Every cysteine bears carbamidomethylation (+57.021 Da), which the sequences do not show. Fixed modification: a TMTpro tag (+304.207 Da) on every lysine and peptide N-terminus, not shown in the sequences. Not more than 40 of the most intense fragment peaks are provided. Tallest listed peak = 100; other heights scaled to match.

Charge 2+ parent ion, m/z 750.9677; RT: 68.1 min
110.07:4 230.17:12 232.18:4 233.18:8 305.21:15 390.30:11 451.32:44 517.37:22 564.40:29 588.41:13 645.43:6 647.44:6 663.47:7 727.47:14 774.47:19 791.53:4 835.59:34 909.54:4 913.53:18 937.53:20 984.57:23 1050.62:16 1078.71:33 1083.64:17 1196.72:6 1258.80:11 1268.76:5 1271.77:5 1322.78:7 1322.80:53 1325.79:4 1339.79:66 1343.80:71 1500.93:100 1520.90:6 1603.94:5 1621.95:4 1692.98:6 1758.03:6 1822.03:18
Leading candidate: LVAGEYLK [firm]
Modifications: only the fixed ones | Chemical formula: C58[13C]14H119N11[15N]4O18 | Calculated mass: 1499.9209 Da | Explained intensity: 49% | Backbone bonds with an ion: 7 of 7 | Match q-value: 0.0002 | Precursor neutral mass: 1499.921 Da
Annotation: 451.32 y1, 564.40 y2, 727.47 y3, 913.53 y5, 984.57 y6, 1083.64 y7, 517.37 b2, 588.41 b3, 645.43 b4, 774.47 b5, 937.53 b6, 1050.62 b7, 390.30 a1, 909.54 a6, 1500.93 precursor, 305.21 tag ion

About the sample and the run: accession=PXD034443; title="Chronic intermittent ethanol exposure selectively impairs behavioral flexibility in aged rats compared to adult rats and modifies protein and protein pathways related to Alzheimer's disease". Sample from Rattus norvegicus. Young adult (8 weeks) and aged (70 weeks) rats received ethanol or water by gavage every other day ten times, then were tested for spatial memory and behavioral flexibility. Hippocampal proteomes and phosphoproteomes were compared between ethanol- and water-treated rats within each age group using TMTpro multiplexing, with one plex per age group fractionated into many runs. Recorded for this sample: material: hippocampus; time: aged (70 weeks old at start); tmt mix: ethanol gavage and water gavage rats; fraction: 11. The protein sample was treated with trypsin for digestion. The spectra were recorded on Q Exactive HF.